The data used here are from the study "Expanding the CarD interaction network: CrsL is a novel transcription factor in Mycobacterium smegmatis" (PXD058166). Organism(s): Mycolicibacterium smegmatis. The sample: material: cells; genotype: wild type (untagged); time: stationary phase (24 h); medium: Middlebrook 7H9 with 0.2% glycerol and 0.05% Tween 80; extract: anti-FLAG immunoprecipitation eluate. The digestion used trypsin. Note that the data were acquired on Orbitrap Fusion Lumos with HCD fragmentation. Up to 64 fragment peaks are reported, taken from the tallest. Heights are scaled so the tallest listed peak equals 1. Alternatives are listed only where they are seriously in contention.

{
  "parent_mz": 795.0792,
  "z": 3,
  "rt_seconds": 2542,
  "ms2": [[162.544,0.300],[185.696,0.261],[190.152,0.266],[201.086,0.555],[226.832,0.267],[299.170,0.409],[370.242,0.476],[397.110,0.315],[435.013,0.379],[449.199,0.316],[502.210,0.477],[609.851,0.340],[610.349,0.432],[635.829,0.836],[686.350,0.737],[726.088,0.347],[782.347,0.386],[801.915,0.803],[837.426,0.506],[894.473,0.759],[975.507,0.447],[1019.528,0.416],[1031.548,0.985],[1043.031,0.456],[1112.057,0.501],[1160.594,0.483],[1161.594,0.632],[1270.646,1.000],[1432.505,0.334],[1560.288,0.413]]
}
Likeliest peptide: AAGVVIDDTAVTPQYVHGITAER
Reliability: toss-up
Next best: n/a
Neutral mass: 2382.216 Da
Ion assignments: {"1270.646": "y11", "635.829": "y11²⁺", "686.350": "y12²⁺", "1043.031": "y19²⁺", "299.170": "b4", "1112.057": "y21-H2O²⁺"}